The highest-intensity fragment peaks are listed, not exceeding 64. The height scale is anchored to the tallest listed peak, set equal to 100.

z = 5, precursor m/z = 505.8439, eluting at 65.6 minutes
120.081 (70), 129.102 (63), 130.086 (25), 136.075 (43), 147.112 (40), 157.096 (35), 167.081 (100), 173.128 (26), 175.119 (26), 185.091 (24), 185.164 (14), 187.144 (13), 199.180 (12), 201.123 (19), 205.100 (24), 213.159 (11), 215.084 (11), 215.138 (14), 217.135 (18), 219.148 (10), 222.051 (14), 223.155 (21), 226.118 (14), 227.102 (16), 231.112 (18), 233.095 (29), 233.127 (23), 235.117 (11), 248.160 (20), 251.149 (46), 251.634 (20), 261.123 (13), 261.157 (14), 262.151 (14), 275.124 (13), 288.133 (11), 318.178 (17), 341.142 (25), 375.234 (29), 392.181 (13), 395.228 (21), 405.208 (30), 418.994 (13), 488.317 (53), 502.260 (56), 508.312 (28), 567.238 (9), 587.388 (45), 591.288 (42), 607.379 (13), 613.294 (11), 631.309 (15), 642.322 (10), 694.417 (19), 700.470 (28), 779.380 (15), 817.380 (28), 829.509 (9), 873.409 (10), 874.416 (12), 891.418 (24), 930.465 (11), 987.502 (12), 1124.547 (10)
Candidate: EMITMLHYDLLHHPYEPSGNK
Posterior probability: 0.90
PTMs: none; Mass error: -1.9 ppm; Cleavages seen: 6 of 20
Interpreted peaks:
m/z 129.10: y1-H2O
m/z 130.09: y1-NH3
m/z 136.08: Y immonium
m/z 147.11: y1
m/z 233.10: a2
m/z 251.63: y5++
m/z 261.16: y2
m/z 318.18: y3
m/z 392.18: int. YDL
m/z 405.21: y4
m/z 502.26: y5
m/z 613.29: y6-H2O
m/z 873.41: y8-H2O
m/z 891.42: y8
m/z 1124.55: y19-NH3++
Probably mixed in: HLPGADPELVLLSR/3 at m/z 506.29, with y1 175.12, b2 251.15, y2 262.15, y3 375.23, y4 488.32, y5 587.39, b6 591.29, y6 700.47, b8 817.38, y7 829.51, b9 930.47

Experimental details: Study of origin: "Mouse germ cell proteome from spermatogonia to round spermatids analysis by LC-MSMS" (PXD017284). The sample was taken from Mus musculus. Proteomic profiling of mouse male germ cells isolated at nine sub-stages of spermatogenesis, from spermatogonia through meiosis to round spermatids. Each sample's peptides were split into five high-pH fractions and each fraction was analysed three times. Sample conditions: material: male germ cells; fraction: fraction 3. Protease used: trypsin. Run on Q Exactive HF, fragmented with HCD.